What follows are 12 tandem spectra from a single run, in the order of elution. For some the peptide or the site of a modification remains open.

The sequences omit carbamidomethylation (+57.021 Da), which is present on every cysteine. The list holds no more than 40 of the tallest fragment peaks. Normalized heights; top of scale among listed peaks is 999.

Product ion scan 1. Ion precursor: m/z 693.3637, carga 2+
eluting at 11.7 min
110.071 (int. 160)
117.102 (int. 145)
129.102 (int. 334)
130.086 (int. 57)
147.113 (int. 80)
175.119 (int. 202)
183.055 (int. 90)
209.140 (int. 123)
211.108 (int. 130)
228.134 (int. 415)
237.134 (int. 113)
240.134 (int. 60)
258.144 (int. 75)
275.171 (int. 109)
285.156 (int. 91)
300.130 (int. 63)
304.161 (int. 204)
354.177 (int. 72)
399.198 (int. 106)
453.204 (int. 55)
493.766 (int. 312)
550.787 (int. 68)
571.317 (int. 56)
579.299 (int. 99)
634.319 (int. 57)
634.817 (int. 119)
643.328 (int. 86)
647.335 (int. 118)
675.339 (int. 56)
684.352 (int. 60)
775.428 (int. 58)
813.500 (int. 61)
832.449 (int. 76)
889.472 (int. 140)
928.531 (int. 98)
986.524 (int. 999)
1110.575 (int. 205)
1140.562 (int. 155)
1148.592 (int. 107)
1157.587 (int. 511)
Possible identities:
#1 VQGNPGGKTLEER with an M+1 precursor	secure, 99%
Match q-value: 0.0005
Fragment matches: y1 = 175.119, b2-NH3 = 211.108, b2 = 228.134, b3 = 285.156, int(QGN) = 300.130, y2 = 304.161, b4 = 399.198, y9++ = 493.766, y10++ = 550.787, y11++ = 579.299, y12-H2O++ = 634.319, y12-NH3++ = 634.817, y12++ = 643.328, y5 = 647.335, p-NH3++ = 684.352, y6 = 775.428, y7 = 832.449, y8 = 889.472, y9 = 986.524, y11-NH3 = 1140.562, y11 = 1157.587

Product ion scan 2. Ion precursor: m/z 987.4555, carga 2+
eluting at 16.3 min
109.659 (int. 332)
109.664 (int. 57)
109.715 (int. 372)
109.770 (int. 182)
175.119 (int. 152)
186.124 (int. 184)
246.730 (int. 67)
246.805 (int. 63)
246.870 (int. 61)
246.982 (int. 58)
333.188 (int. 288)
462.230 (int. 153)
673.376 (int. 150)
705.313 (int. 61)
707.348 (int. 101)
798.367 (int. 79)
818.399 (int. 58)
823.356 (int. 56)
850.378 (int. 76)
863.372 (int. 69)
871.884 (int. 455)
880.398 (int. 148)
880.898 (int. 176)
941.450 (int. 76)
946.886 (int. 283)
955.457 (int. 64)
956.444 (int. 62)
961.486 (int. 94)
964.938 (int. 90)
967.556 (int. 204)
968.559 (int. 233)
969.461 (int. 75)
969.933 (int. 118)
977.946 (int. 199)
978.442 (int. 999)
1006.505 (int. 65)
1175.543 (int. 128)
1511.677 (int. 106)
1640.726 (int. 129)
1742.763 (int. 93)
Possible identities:
#1 NVPNCGRGYHLNEEGTR with an M+1 precursor	secure, 99%
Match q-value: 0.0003
Fragment matches: y1 = 175.119, a2 = 186.124, y3 = 333.188, y4 = 462.230, y6 = 705.313, b7 = 798.367, y7 = 818.399, y14-NH3++ = 823.356, y15-NH3++ = 871.884, y15++ = 880.398, y15++ isotope = 880.898, y8 = 955.457, p-H2O++ = 977.946, p-NH3++ = 978.442, y10 = 1175.543, b13 = 1511.677, b14 = 1640.726, y15-NH3 = 1742.763

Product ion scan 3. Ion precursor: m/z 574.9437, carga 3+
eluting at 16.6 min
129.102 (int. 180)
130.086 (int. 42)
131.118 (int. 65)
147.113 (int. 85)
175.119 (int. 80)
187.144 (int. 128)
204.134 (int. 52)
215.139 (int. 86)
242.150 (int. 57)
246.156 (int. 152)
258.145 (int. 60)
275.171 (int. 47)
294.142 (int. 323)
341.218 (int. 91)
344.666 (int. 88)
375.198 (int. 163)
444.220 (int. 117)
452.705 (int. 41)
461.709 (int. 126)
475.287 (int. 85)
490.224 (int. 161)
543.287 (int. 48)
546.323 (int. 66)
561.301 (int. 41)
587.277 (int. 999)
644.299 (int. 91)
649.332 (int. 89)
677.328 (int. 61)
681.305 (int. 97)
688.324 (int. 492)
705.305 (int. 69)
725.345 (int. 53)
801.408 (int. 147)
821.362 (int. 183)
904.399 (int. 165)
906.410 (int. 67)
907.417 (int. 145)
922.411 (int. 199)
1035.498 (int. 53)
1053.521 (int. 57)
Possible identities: no confident match

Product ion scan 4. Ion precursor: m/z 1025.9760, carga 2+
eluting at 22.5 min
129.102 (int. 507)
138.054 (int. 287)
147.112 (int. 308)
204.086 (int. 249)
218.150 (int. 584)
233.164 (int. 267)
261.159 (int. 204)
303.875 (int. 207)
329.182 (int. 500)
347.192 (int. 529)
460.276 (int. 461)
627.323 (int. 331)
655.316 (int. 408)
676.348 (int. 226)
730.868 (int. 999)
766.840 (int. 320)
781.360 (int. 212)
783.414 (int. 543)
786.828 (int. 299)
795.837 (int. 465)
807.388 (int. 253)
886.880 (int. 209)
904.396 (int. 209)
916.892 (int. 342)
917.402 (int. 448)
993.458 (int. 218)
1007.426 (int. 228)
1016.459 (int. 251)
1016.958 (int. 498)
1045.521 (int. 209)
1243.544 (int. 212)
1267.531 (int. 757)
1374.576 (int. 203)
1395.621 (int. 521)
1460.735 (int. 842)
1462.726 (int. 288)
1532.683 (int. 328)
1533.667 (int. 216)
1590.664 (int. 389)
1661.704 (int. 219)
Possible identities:
#1 IFQEHKNCGEMSEIEAK with an M+1 precursor	secure, 99%
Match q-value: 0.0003
Fragment matches: y1-H2O = 129.102, y1 = 147.112, y2 = 218.150, a2 = 233.164, b2 = 261.159, y3-H2O = 329.182, y3 = 347.192, y4 = 460.276, a5 = 627.323, b5 = 655.316, y6 = 676.348, y13++ = 766.840, b6 = 783.414, b13-H2O++ = 786.828, b13++ = 795.837, y7 = 807.388, y15-NH3++ = 886.880, b15++ = 916.892, b15++ isotope = 917.402, y9 = 993.458, p-H2O++ = 1016.459, p-NH3++ = 1016.958, b10 = 1243.544, y11 = 1267.531, b11 = 1374.576, y12 = 1395.621, y13 = 1532.683, b13 = 1590.664, y14 = 1661.704

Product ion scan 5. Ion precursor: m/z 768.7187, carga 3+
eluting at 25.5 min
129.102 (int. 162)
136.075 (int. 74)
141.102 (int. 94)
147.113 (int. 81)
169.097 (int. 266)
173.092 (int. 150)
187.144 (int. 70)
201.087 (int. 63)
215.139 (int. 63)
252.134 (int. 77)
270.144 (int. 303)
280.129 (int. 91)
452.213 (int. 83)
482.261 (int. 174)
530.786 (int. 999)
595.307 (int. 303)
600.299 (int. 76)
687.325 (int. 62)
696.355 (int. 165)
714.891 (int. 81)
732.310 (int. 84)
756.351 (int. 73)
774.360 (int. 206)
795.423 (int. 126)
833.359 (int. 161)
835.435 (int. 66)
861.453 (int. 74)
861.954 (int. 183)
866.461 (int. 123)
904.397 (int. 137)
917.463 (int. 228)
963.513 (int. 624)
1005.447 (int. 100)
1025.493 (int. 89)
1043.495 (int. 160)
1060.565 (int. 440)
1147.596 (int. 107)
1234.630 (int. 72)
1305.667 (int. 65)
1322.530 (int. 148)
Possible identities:
#1 EAPATPSSKEASSPPAVTPSTYK with an M+1 precursor	secure, 99%
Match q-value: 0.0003
Fragment matches: y1-H2O = 129.102, Y immonium = 136.075, int(AP-CO) = 141.102, y1 = 147.113, int(AP) = 169.097, a2 = 173.092, b2 = 201.087, a3 = 270.144, b3-H2O = 280.129, b5-H2O = 452.213, y9++ = 482.261, y10++ = 530.786, y5 = 595.307, int(PSSKEA) = 600.299, y6 = 696.355, y7 = 795.423, y8 = 866.461, y18++ = 917.463, y9 = 963.513, y10 = 1060.565, y11 = 1147.596, y12 = 1234.630, y13 = 1305.667

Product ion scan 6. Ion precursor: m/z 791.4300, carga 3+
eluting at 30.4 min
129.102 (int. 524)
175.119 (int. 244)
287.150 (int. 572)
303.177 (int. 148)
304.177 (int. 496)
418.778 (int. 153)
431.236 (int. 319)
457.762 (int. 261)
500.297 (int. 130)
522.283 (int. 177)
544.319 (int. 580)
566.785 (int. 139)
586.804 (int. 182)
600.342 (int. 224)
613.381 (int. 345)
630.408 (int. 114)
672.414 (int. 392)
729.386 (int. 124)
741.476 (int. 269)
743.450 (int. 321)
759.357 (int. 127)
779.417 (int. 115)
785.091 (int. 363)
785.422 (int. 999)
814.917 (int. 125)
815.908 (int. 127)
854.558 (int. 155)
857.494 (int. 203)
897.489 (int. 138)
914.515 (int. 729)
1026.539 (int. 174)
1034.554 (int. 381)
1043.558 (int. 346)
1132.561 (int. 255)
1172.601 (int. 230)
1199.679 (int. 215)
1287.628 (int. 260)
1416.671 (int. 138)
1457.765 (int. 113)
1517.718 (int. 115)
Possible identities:
#1 FRPVLKLTEDEEGNAKLQQR with an M+1 precursor	secure, 99%
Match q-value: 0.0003
Fragment matches: y1 = 175.119, b2-NH3 = 287.150, y2 = 303.177, b2 = 304.177, b7-H2O++ = 418.778, y3 = 431.236, y8++ = 457.762, b4 = 500.297, y9++ = 522.283, y4 = 544.319, y10++ = 586.804, b10++ = 600.342, b5 = 613.381, y5 = 672.414, b12++ = 729.386, b6 = 741.476, y6 = 743.450, y13++ = 759.357, p-H2O+++ = 785.091, p-NH3+++ = 785.422, b14++ = 814.917, y14++ = 815.908, b7 = 854.558, y7 = 857.494, y8-NH3 = 897.489, y8 = 914.515, y9-NH3 = 1026.539, y18++ = 1034.554, y9 = 1043.558, y10 = 1172.601, b10 = 1199.679, y11 = 1287.628, y12 = 1416.671, b12 = 1457.765, y13 = 1517.718

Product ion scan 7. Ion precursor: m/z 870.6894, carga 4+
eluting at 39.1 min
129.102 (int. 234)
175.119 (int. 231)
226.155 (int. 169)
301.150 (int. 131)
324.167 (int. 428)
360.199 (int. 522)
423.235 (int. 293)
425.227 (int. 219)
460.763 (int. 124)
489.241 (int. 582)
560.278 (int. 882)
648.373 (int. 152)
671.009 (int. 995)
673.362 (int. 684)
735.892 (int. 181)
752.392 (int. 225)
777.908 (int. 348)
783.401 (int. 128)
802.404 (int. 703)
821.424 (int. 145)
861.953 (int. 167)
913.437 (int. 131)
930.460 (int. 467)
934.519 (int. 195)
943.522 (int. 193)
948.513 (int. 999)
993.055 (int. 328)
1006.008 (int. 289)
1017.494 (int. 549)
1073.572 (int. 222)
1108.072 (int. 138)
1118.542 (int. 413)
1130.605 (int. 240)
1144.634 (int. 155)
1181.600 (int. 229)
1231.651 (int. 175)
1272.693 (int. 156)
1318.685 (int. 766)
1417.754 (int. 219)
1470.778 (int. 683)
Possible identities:
#1 ASAAPKPEPVPVQKPTVTSVCSETSQELAEGQR with an M+1 precursor	uncertain, 55%
Fragment matches: y1 = 175.119, int(PK) = 226.155, b4 = 301.150, y3 = 360.199, b9++ = 425.227, y4 = 489.241, y5 = 560.278, int(PKPEPV) = 648.373, y6 = 673.362, b8 = 752.392, y7 = 802.404, b24+++ = 821.424, y8-NH3 = 913.437, y8 = 930.460, b19-H2O++ = 934.519, b19++ = 943.522, b10 = 948.513, b20++ = 993.055, y9 = 1017.494, b22-NH3++ = 1108.072, y10 = 1118.542, b12 = 1144.634, b13 = 1272.693

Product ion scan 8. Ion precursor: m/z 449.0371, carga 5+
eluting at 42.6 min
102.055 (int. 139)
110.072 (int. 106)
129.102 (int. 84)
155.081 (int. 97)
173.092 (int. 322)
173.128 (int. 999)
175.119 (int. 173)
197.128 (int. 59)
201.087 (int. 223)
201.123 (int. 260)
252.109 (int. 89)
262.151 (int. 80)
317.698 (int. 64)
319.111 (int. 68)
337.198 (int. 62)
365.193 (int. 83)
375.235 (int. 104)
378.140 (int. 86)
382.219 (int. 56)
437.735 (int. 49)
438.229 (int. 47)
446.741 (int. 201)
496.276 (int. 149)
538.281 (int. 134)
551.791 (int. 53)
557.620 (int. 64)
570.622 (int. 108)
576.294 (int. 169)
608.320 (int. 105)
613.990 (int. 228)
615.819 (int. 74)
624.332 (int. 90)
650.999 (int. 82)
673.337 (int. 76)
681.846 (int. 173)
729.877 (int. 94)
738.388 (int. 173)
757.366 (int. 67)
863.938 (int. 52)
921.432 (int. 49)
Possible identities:
#1 SLAELGGHLDQQVEEFRRR with an M+1 precursor	secure, 99%
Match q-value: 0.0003
Fragment matches: E immonium = 102.055, H immonium = 110.072, int(AE-CO) = 173.092, a2 = 173.128, y1 = 175.119, int(AE) = 201.087, b2 = 201.123, int(GGH) = 252.109, y4++ = 317.698, int(LGGH) = 365.193, y5++ = 382.219, y6-H2O++ = 437.735, y6-NH3++ = 438.229, y6++ = 446.741, y7++ = 496.276, y12+++ = 538.281, y8-NH3++ = 551.791, y14+++ = 576.294, y15+++ = 613.990, y9-NH3++ = 615.819, y9++ = 624.332, y10-NH3++ = 673.337, y10++ = 681.846, y11-NH3++ = 729.877, y11++ = 738.388, y14++ = 863.938

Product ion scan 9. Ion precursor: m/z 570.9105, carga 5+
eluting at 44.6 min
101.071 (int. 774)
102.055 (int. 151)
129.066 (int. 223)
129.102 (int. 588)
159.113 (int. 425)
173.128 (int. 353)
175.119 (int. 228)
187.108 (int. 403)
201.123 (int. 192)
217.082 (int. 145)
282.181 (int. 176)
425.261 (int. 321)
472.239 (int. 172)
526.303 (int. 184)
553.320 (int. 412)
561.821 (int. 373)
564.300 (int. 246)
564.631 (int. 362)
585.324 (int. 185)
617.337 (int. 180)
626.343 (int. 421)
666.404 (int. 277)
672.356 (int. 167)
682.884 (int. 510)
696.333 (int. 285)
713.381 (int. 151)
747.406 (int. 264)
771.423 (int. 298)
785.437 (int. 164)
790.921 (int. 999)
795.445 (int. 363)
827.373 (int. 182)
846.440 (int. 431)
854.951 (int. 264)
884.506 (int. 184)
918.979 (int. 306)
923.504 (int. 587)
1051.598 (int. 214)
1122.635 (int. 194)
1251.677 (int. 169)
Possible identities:
#1 VSLLKDDLQGAQSEIEAKQEIQHLR with an M+2 precursor	secure, 99%
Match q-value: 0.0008
Fragment matches: Q immonium = 101.071, E immonium = 102.055, int(GA) = 129.066, a2 = 159.113, int(SL-CO) = 173.128, y1 = 175.119, b2 = 187.108, int(SL) = 201.123, int(SE) = 217.082, b3-H2O = 282.181, y3 = 425.261, int(LKDD) = 472.239, y8++ = 526.303, y4 = 553.320, y9++ = 561.821, y10-H2O++ = 617.337, y10++ = 626.343, y5 = 666.404, y11++ = 682.884, y12++ = 747.406, b7 = 771.423, y13++ = 790.921, y6 = 795.445, y14-NH3++ = 846.440, y14++ = 854.951, b8 = 884.506, y16++ = 918.979, y7 = 923.504, y8 = 1051.598, y9 = 1122.635, y10 = 1251.677

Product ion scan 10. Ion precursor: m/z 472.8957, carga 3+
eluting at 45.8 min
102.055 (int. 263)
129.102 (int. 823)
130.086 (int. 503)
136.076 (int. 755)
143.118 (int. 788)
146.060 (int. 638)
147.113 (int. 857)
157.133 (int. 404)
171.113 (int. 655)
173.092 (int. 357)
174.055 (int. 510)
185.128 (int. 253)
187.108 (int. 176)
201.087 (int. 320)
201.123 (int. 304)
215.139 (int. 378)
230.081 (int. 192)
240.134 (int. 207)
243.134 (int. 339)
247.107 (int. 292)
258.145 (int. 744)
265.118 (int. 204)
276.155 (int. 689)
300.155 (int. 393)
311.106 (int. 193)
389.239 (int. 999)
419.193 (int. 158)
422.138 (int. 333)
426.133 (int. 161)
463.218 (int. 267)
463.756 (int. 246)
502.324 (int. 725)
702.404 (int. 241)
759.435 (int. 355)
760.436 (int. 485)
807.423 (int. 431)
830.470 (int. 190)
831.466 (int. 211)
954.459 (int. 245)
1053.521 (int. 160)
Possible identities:
#1 VAEYM[Oxidation]DW[Trp->Kynurenin]ILEK	probable, 90%
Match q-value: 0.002
Fragment matches: E immonium = 102.055, y1-H2O = 129.102, y1-NH3 = 130.086, Y immonium = 136.076, a2 = 143.118, y1 = 147.113, b2 = 171.113, int(AE-CO) = 173.092, int(AE) = 201.087, int(LE-CO) = 215.139, int(LE) = 243.134, y2-H2O = 258.145, y2 = 276.155, b3 = 300.155, int(YM[Oxidation]) = 311.106, y3 = 389.239, int(DW[Trp->Kynurenin]I) = 419.193, int(YM[Oxidation]D) = 426.133, b4 = 463.218, y4 = 502.324, y6 = 807.423, y7 = 954.459, y8-CH4SO = 1053.521

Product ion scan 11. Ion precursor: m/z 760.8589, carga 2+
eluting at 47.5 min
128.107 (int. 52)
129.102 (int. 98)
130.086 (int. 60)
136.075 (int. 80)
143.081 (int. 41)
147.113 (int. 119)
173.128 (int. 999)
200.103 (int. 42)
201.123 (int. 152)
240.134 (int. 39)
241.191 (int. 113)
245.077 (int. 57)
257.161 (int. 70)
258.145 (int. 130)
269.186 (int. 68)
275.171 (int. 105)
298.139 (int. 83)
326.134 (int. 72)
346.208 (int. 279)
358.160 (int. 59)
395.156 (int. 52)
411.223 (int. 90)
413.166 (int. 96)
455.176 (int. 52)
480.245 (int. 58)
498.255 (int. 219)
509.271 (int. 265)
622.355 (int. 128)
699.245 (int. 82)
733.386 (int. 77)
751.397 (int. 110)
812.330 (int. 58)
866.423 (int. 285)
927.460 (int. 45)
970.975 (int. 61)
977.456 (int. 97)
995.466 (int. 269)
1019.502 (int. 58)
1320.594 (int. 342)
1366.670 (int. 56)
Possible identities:
#1 SID[Dehydrated]DLEDELYAQK	favoured, 70%
#2 SIDD[Dehydrated]LEDELYAQK	outside chance, 15%
Fragment matches, taking the likeliest candidate: y1-H2O = 129.102, y1-NH3 = 130.086, Y immonium = 136.075, y1 = 147.113, a2 = 173.128, int(AQ) = 200.103, b2 = 201.123, int(ED) = 245.077, y2-H2O = 257.161, y2-NH3 = 258.145, y2 = 275.171, b3 = 298.139, int(ID[Dehydrated]D) = 326.134, y3 = 346.208, int(DLE) = 358.160, b4-H2O = 395.156, b4 = 413.166, int(D[Dehydrated]DLE) = 455.176, y4 = 509.271, y5 = 622.355, y6-H2O = 733.386, y6 = 751.397, y7 = 866.423, y8-H2O = 977.456, y8 = 995.466, y11 = 1320.594

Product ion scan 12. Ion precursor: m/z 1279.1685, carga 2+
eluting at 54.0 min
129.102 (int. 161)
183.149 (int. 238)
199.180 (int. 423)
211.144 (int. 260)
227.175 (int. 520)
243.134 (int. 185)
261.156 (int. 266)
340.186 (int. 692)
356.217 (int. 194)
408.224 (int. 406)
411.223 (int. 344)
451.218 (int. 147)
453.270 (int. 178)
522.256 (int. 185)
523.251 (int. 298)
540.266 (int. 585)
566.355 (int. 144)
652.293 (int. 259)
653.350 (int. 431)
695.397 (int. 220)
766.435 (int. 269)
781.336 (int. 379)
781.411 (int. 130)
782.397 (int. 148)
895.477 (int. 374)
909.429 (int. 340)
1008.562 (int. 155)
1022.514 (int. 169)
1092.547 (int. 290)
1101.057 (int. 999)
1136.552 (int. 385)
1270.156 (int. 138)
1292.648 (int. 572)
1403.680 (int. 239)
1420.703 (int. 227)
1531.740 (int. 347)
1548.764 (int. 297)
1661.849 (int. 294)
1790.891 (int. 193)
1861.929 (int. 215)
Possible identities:
#1 LLEPLEAEIQQGVNLKEEDFNK with an M+1 precursor	secure, 99%
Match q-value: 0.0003
Fragment matches: y1-H2O = 129.102, int(PL-CO) = 183.149, a2 = 199.180, int(PL) = 211.144, b2 = 227.175, int(LE) = 243.134, y2 = 261.156, int(LEP) = 340.186, b3 = 356.217, y3 = 408.224, int(PLEA) = 411.223, b4 = 453.270, y4 = 523.251, int(PLEAE) = 540.266, b5 = 566.355, y5 = 652.293, int(PLEAEI) = 653.350, b6 = 695.397, b7 = 766.435, y6 = 781.336, b8 = 895.477, y7 = 909.429, b9 = 1008.562, y8 = 1022.514, y19-NH3++ = 1092.547, y19++ = 1101.057, y9 = 1136.552, p-NH3++ = 1270.156, y11 = 1292.648, y12-NH3 = 1403.680, y12 = 1420.703, y13-NH3 = 1531.740, y13 = 1548.764, y14 = 1661.849, y15 = 1790.891, y16 = 1861.929

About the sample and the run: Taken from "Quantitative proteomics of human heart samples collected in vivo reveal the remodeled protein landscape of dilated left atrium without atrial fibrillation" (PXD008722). Biological source: Homo sapiens. Recorded for this sample: material: right atrium biopsy; clinical group: mitral valve regurgitation; fraction: 11. Digestion was done with trypsin. Recorded with HCD fragmentation (instrument: Q Exactive).